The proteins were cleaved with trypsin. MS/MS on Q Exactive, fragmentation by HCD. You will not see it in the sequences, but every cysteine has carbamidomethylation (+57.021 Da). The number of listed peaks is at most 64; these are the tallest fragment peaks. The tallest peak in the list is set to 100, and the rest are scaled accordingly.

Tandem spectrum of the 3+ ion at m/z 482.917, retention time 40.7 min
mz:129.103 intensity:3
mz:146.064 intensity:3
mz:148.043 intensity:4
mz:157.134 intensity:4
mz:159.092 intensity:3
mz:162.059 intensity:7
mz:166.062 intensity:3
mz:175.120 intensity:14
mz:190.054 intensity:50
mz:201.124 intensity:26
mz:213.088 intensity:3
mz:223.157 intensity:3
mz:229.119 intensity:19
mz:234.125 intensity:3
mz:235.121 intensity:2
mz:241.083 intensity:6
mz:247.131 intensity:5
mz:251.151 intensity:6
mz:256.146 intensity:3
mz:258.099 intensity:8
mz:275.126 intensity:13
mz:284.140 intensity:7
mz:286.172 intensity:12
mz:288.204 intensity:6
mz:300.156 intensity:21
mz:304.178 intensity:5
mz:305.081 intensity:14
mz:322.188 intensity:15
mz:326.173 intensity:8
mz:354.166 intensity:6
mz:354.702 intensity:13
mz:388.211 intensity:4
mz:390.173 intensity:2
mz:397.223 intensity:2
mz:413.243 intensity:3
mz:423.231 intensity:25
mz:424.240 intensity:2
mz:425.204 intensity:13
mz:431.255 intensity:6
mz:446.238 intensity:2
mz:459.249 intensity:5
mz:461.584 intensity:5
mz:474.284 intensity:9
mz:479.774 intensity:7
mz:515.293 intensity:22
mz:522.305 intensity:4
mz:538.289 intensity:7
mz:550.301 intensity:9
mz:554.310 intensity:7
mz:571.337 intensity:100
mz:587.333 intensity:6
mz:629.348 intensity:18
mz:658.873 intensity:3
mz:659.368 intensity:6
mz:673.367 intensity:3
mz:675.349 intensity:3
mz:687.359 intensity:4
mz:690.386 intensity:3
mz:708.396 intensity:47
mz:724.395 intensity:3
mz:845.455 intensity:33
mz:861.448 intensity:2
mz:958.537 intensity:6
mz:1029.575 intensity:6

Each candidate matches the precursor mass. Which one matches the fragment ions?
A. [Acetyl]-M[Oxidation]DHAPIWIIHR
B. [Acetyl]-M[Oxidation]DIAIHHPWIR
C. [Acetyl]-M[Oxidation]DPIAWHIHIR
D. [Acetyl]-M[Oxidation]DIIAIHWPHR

B, namely [Acetyl]-M[Oxidation]DIAIHHPWIR.

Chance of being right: 0.99
Ion assignments: 159.092 (imm W), 162.059 (a(1)+), 175.120 (y(1)+), 190.054 (b(1)+), 201.124 (int(DI-CO)), 223.157 (int(IH-CO)), 229.119 (int(DI)), 235.121 (int(HP)), 241.083 (b(2)-CH4SO+), 247.131 (int(HH-CO)), 251.151 (int(IH)), 256.146 (int(PW-CO)), 275.126 (int(HH)), 284.140 (int(PW)), 286.172 (y(4)++), 288.204 (y(2)+), 300.156 (int(DIA)), 305.081 (b(2)+), 322.188 (int(AIH)), 354.166 (b(3)-CH4SO+), 354.702 (y(5)++), 388.211 (int(IHH)), 390.173 (a(3)+), 397.223 (int(PWI)), 413.243 (int(DIAI)), 423.231 (y(6)++), 425.204 (b(4)-CH4SO+), 459.249 (int(AIHH)), 461.584 (prec-CH4SO+++), 474.284 (y(3)+), 479.774 (y(7)++), 515.293 (y(8)++), 538.289 (b(5)-CH4SO+), 554.310 (y(4)-NH3+), 571.337 (y(4)+), 629.348 (y(10)++), 675.349 (b(6)-CH4SO+), 708.396 (y(5)+), 845.455 (y(6)+), 958.537 (y(7)+), 1029.575 (y(8)+)